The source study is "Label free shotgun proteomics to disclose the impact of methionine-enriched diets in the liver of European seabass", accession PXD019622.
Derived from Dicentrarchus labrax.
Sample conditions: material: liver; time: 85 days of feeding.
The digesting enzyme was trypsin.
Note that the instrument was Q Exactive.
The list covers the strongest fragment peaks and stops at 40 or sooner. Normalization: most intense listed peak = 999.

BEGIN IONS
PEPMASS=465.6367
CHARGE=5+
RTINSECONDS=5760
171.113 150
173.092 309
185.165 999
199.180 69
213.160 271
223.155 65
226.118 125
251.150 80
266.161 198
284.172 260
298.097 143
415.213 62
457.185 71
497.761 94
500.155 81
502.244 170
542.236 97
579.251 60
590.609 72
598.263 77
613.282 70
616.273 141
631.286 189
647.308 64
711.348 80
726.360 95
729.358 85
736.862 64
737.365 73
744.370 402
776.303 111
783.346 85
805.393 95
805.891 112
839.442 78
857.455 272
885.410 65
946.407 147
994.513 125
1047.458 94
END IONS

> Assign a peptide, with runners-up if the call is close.
  IVATAVC[Carbamidomethyl]HSDLYHLLESMHK: 0.99

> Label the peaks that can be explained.
171.113 [int VA], 173.092 [int AT], 185.165 [a2], 213.160 [b2], 223.155 [int HL-CO], 251.150 [int HL], 266.161 [y2-H2O], 284.172 [y2], 298.097 [int C[Carbamidomethyl]H], 415.213 [y3], 497.761 [y8++], 500.155 [int C[Carbamidomethyl]HSD], 502.244 [y4], 590.609 [y14+++], 613.282 [y5-H2O], 631.286 [y5], 647.308 [y16+++], 726.360 [y6-H2O], 736.862 [y12++], 737.365 [y12++ isotope], 744.370 [y6], 805.393 [y13++], 805.891 [y13++ isotope], 839.442 [y7-H2O], 857.455 [y7], 885.410 [y14++], 994.513 [y8]